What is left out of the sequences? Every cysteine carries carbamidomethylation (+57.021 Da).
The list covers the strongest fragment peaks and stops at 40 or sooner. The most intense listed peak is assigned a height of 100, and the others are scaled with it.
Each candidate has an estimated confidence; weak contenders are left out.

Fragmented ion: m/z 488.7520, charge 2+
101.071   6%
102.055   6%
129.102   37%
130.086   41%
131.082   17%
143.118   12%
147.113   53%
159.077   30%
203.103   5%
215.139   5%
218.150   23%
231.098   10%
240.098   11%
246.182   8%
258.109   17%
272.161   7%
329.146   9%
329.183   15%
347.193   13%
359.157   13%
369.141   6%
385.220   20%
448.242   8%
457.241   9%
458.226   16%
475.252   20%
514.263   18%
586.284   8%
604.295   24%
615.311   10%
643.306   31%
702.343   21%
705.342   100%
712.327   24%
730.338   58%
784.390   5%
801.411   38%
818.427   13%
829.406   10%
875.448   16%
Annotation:
101.071,Imm-Q
102.055,Imm-E
129.102,y1-H2O
130.086,y1-NH3
131.082,a2
147.113,y1
159.077,b2
203.103,TE-CO internal
215.139,IT internal
218.150,y2
231.098,TE internal
240.098,EQ-H2O internal
258.109,EQ internal
272.161,b3
329.146,QEA internal
329.183,y3-H2O
347.193,y3
359.157,TEQ internal
457.241,y4-H2O
458.226,y4-NH3
475.252,y4
586.284,y5-H2O
604.295,y5
705.342,y6
818.427,y7
875.448,y8
Best hit: TGITEQEAK (prob. 99%)
PTMs: none
Chemical formula: C40H69N11O17
Precursor error: +2.2 ppm
Matched intensity: 66%
Bond coverage: 8 of 8
From protein: Pyridine nucleotide-disulfide oxidoreductase (ndh, D5RCL2)
Residues: 345-353
Precursor neutral mass: 975.489 Da
Likely interfering peptide: RLDEESVK/2 at m/z 488.26, with y2 246.182, b3 385.220, b4 514.263, b5 643.306, b6 730.338, b7 829.406

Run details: Species of origin: Fusobacterium nucleatum subsp. nucleatum ATCC 23726. Recorded for this sample: strain: ATCC 23726; material: cells; genome: NZ_CP028109.1. Digestion: trypsin. MS/MS on Orbitrap Fusion, fragmentation by HCD.